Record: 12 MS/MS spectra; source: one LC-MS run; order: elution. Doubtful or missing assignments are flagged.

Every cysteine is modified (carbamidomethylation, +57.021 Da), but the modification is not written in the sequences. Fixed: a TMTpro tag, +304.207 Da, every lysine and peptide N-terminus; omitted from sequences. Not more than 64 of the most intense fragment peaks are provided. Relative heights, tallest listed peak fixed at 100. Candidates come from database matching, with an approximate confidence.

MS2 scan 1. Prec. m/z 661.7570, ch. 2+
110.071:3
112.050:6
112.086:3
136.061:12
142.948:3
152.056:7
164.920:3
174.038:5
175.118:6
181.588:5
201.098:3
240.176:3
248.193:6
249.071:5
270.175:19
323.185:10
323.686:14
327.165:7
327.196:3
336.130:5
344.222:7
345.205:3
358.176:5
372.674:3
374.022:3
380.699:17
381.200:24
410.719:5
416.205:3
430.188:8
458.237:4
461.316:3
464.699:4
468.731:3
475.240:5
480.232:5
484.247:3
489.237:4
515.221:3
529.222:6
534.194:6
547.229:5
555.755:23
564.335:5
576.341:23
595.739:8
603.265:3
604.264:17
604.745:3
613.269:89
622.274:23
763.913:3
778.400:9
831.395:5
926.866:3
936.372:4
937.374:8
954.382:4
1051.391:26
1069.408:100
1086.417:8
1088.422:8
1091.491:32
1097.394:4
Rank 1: RDSDS(ph)EDD (about even); or RDS(ph)DSEDD (about even)
Too few site-determining ions to place the modification firmly.
Fragment ions for the leading candidate: 112.086 immonium R-17, 249.071 y2, 380.699 b4-18^2, 461.316 b1, 464.699 b5-17^2, 529.222 b6-17^2, 576.341 b2, 778.400 b4, 1091.491 b7-98

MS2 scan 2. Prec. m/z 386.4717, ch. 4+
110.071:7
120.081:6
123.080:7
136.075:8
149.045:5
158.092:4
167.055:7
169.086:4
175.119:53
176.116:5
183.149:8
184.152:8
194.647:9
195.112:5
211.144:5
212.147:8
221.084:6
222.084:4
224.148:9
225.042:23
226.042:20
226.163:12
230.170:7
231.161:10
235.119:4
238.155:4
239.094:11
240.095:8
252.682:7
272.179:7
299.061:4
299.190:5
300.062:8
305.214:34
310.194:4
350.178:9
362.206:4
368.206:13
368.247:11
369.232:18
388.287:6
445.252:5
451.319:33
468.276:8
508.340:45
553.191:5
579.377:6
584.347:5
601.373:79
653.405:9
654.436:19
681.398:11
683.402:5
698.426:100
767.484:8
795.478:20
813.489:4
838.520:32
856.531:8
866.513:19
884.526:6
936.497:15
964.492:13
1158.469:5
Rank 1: RAS(ph)PPAAGK (almost certain)
Calculated monoisotopic mass: 1541.8576 Da
Fragment ions: 195.112 internal PP, 226.163 y1^2, 231.161 b1^2, 305.214 whole tag, 350.178 b3^2, 451.319 y1, 508.340 y2, 579.377 y3, 601.373 b3-98, 698.426 b4-98, 795.478 b5-98, 866.513 b6-98, 936.497 a6, 964.492 b6

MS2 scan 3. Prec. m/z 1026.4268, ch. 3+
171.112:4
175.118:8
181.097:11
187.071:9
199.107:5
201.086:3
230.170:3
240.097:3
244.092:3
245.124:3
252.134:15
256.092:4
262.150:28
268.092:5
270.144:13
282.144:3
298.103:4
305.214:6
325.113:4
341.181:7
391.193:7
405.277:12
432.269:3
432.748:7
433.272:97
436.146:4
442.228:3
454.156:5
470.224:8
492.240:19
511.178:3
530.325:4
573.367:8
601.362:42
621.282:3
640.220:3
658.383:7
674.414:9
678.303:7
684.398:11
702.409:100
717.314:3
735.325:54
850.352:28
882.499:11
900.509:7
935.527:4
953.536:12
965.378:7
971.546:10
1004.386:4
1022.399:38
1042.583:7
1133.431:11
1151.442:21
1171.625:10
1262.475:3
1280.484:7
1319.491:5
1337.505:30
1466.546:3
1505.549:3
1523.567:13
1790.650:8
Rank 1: QPATPTAAES(ph)SEGEGEEGDDGGETESR (about even); or QPATPTAAESS(ph)EGEGEEGDDGGETESR (about even)
Too few site-determining ions to place the modification firmly.
Fragment ions for the leading candidate: 171.112 internal TP-28, 175.118 y1, 181.097 internal TP-18, 187.071 internal EG, 199.107 internal TP, 201.086 internal AE, 244.092 internal GEG, 245.124 y2-17, 252.134 internal PAT-18, 262.150 y2, 270.144 internal PAT, 305.214 whole tag, 341.181 internal PTAA, 391.193 y3, 405.277 a1, 433.272 b1, 470.224 internal PTAAE, 492.240 y4, 530.325 b2, 573.367 a3, 601.362 b3, 621.282 y5, 674.414 a4, 678.303 y6, 684.398 b4-18, 702.409 b4, 717.314 y7-18, 735.325 y7, 850.352 y8, 882.499 b6-18, 900.509 b6, 953.536 b7-18, 965.378 y9, 971.546 b7, 1004.386 y10-18, 1022.399 y10, 1042.583 b8, 1133.431 y11-18, 1151.442 y11, 1171.625 b9, 1262.475 y12-18, 1280.484 y12, 1319.491 y13-18, 1337.505 y13, 1466.546 y14, 1505.549 y15-18, 1523.567 y15

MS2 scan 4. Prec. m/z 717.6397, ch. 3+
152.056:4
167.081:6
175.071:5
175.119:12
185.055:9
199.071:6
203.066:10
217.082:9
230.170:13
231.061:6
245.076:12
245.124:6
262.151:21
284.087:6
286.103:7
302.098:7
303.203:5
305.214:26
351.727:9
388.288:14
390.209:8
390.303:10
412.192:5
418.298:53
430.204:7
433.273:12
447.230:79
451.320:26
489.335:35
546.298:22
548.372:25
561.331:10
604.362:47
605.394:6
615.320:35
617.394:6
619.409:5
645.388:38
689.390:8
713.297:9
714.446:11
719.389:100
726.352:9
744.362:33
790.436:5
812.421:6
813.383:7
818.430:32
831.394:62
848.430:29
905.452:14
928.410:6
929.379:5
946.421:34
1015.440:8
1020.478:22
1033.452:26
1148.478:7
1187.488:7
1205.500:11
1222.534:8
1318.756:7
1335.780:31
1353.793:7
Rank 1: LADDEGDSDSES(ph)VGQSR (almost certain)
Calculated monoisotopic mass: 2149.8973 Da
Fragment ions: 175.071 internal DS-28, 175.119 y1, 185.055 internal DS-18, 199.071 internal SE-18, 203.066 internal DS, 217.082 internal SE, 231.061 internal DD, 245.076 internal DE, 245.124 y2-17, 262.151 y2, 302.098 internal ADD, 305.214 whole tag, 390.209 y3, 390.303 a1, 418.298 b1, 430.204 y4-17, 447.230 y4, 489.335 b2, 546.298 y5, 604.362 b3, 615.320 y6-98, 713.297 y6, 719.389 b4, 744.362 y7-98, 831.394 y8-98, 848.430 b5, 905.452 b6, 929.379 y8, 946.421 y9-98, 1020.478 b7, 1033.452 y10-98, 1148.478 y11-98, 1205.500 y12-98, 1222.534 b9

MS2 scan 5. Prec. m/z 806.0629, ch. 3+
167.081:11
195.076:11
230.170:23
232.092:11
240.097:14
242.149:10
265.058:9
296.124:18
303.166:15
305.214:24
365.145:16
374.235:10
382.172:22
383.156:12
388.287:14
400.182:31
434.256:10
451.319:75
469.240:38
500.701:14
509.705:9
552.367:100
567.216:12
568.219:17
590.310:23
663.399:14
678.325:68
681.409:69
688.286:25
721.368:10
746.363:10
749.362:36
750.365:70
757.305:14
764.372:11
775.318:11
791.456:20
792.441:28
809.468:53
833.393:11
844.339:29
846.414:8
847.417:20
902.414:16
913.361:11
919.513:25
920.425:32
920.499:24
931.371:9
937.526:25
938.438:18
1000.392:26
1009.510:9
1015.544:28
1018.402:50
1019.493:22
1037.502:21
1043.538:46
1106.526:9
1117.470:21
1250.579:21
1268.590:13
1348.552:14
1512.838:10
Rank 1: S(ph)TDSSSSVSGSLQQETK (more likely than not); or ST(ph)DSSSSVSGSLQQETK (less likely)
Too few site-determining ions to place the modification firmly.
Fragment ions for the leading candidate: 232.092 internal SGS, 242.149 internal LQ, 305.214 whole tag, 451.319 y1, 552.367 y2, 590.310 b3-98, 663.399 y3-18, 681.409 y3, 688.286 b3, 757.305 b4-18, 764.372 b5-98, 775.318 b4, 791.456 y4-18, 792.441 y4-17, 809.468 y4, 844.339 b5-18, 919.513 y5-18, 920.499 y5-17, 931.371 b6-18, 937.526 y5, 938.438 b7-98, 1018.402 b7-18, 1037.502 b8-98, 1117.470 b8-18, 1268.590 b11-98, 1348.552 b11-18

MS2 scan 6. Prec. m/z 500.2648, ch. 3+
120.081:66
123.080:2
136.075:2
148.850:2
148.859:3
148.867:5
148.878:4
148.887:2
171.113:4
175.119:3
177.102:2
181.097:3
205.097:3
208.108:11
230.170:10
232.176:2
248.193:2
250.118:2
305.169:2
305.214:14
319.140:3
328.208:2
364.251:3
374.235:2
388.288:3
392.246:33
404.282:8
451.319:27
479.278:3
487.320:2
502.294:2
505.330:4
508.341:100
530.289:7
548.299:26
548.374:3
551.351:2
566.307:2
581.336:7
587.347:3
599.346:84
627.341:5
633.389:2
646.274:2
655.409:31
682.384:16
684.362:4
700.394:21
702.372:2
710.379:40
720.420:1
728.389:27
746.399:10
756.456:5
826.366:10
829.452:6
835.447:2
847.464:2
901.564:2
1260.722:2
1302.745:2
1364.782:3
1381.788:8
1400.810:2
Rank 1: SSS(ph)PTFGK (almost certain)
Calculated monoisotopic mass: 1497.7726 Da
Fragment ions: 120.081 immonium F, 177.102 internal FG-28, 205.097 internal FG, 305.214 whole tag, 328.208 y3^2, 364.251 a1, 392.246 b1, 451.319 y1, 479.278 b2, 508.341 y2, 548.299 b3-98, 646.274 b3, 655.409 y3, 746.399 b5-98, 756.456 y4, 826.366 b5-18

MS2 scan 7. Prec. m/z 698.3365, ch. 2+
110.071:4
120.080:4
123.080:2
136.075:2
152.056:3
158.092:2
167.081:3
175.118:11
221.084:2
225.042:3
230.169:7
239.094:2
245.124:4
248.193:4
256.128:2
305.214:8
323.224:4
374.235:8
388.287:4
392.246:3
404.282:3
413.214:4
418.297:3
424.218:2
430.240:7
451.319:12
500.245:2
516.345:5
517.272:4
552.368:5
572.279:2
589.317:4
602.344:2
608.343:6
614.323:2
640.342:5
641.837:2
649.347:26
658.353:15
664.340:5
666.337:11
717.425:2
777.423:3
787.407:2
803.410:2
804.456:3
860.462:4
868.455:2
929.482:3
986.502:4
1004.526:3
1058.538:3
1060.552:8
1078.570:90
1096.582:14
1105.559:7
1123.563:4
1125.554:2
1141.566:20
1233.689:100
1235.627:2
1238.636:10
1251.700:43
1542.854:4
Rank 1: S(ph)M(ox)IFSPASR (highly likely)
Calculated monoisotopic mass: 1394.6590 Da
Fragment ions: 120.080 immonium F, 158.092 y1-17, 175.118 y1, 245.124 y2-17, 305.214 whole tag, 413.214 y4-17, 430.240 y4, 500.245 y5-17, 517.272 y5, 649.347 prec-98^2, 664.340 y6, 666.337 prec-64^2, 777.423 y7, 860.462 y8-64, 868.455 b5-98

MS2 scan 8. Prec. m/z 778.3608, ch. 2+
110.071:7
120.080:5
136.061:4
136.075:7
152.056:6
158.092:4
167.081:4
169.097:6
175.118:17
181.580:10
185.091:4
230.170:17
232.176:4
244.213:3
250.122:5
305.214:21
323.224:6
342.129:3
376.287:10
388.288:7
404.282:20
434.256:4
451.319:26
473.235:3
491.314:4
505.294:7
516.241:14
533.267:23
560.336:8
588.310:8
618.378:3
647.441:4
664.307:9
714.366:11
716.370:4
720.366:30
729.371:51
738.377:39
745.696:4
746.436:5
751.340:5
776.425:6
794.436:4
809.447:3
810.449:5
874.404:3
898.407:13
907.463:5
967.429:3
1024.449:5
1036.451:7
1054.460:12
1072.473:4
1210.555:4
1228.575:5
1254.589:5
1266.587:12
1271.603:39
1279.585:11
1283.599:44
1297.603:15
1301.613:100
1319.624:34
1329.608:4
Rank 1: VSS(ph)FSMPSSSR (almost certain)
Calculated monoisotopic mass: 1554.7074 Da
Fragment ions: 120.080 immonium F, 158.092 y1-17, 175.118 y1, 305.214 whole tag, 376.287 a1, 404.282 b1, 491.314 b2, 516.241 y5-17, 533.267 y5, 560.336 b3-98, 664.307 y6, 729.371 prec-98^2, 751.340 y7, 794.436 b5-98, 874.404 b5-18, 898.407 y8, 967.429 y9-98, 1054.460 y10-98

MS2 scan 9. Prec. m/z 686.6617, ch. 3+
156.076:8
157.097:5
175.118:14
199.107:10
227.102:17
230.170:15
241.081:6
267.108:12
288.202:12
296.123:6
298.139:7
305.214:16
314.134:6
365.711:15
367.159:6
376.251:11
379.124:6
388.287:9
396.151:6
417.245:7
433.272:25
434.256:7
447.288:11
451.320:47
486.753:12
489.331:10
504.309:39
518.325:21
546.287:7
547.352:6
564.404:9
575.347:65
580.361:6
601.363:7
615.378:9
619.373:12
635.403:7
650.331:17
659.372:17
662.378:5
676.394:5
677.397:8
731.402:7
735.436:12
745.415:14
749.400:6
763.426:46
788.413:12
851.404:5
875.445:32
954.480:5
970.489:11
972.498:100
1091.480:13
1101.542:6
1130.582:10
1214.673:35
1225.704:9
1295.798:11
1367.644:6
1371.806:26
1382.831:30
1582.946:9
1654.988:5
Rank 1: QAASS(ph)QEPSELEELR (highly likely)
Calculated monoisotopic mass: 2056.9639 Da
Fragment ions: 175.118 y1, 288.202 y2, 296.123 internal EPS-18, 305.214 whole tag, 314.134 internal EPS, 417.245 y3, 433.272 b1, 486.753 y8^2, 504.309 b2, 546.287 y4, 547.352 a3, 575.347 b3, 659.372 y5, 662.378 b4, 731.402 b5-98, 788.413 y6, 875.445 y7, 954.480 y8-18, 972.498 y8, 1101.542 y9

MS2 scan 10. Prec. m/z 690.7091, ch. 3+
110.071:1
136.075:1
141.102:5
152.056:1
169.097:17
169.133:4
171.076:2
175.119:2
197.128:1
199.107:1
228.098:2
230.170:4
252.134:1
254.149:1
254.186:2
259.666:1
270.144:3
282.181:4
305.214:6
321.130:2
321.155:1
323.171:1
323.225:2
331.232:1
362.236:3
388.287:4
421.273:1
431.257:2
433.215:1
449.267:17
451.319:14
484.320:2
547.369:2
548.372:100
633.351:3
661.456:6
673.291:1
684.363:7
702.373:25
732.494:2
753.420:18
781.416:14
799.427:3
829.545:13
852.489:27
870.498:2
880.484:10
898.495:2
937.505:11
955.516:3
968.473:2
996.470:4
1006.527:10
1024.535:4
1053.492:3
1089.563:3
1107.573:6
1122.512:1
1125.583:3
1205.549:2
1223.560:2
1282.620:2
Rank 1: GSPSS(ph)PVGSTPAIPK (almost certain)
Calculated monoisotopic mass: 2069.1055 Da
Fragment ions: 141.102 internal PA-28, 169.097 internal PA, 169.133 internal PV-28, 197.128 internal PV, 199.107 internal TP, 252.134 internal TPA-18, 254.149 internal PVG, 270.144 internal TPA, 282.181 internal PAI, 305.214 whole tag, 331.232 y3^2, 362.236 b1, 421.273 a2, 431.257 b2-18, 449.267 b2, 451.319 y1, 548.372 y2, 633.351 b4, 661.456 y3, 702.373 b5-98, 732.494 y4, 799.427 b6-98, 829.545 y5, 898.495 b7-98, 955.516 b8-98, 968.473 a7, 996.470 b7, 1053.492 b8, 1122.512 b9-18, 1223.560 b10-18

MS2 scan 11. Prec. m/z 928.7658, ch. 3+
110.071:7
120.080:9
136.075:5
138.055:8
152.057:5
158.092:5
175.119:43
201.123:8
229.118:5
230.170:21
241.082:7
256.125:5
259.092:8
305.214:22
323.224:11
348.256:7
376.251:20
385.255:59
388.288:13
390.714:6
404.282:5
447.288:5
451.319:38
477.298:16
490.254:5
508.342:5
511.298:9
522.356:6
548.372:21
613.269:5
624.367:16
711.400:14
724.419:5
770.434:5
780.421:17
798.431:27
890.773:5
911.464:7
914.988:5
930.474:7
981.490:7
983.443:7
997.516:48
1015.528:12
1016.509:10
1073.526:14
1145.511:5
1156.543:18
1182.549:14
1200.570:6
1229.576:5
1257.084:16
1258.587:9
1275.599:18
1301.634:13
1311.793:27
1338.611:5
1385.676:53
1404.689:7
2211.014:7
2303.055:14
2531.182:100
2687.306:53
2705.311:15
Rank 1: ATFSSMSGLDSVSDSGEGRGS(ph)PLR (almost certain)
Calculated monoisotopic mass: 2783.2758 Da
Fragment ions: 120.080 immonium F, 158.092 y1-17, 175.119 y1, 201.123 internal LD-28, 229.118 internal LD, 305.214 whole tag, 348.256 a1, 376.251 b1, 385.255 y3, 477.298 b2, 511.298 y5-98, 624.367 b3, 711.400 b4, 724.419 y7-98, 770.434 a5, 780.421 b5-18, 798.431 b5, 911.464 b6-18, 997.516 y10-98, 1016.509 b7, 1073.526 b8, 1301.634 b10, 1385.676 y14-98

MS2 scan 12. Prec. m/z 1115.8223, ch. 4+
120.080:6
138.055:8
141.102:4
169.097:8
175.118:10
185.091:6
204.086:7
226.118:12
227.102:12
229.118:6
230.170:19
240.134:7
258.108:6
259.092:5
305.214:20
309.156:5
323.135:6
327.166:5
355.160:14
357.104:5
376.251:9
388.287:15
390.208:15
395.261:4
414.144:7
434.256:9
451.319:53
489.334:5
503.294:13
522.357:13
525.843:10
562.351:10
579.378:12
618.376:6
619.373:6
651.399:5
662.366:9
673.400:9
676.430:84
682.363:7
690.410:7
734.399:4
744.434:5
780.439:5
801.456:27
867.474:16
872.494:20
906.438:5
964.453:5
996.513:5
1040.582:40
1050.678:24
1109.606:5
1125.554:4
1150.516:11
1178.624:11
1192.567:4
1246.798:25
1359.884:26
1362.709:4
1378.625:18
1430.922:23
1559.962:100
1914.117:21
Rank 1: ALEKPVLAEPQEPAASVDTAGPEPSCS(ph)PAAGAAVLSQR (highly likely)
Calculated monoisotopic mass: 4459.2591 Da
Fragment ions: 141.102 internal PA-28, 169.097 internal PA, 175.118 y1, 185.091 internal PS, 226.118 internal PQ, 227.102 internal EP, 240.134 internal PAA, 258.108 internal QE, 305.214 whole tag, 327.166 internal PAAS, 355.160 internal EPQ, 376.251 b1, 390.208 y3, 489.334 b2, 503.294 y4, 525.843 b4^2, 562.351 internal EK, 618.376 b3, 673.400 y6, 744.434 y7, 801.456 y8, 872.494 y9, 1040.582 y11, 1050.678 b4, 1109.606 y12-98, 1246.798 b6, 1359.884 b7, 1430.922 b8, 1559.962 b9, 1914.117 b12

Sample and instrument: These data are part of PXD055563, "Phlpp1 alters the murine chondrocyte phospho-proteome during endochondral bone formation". The sample analysed here came from Mus musculus. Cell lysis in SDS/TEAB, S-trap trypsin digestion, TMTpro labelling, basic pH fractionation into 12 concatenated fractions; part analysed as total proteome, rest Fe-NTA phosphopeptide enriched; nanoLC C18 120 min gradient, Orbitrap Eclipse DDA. Enzyme used for proteolysis: trypsin.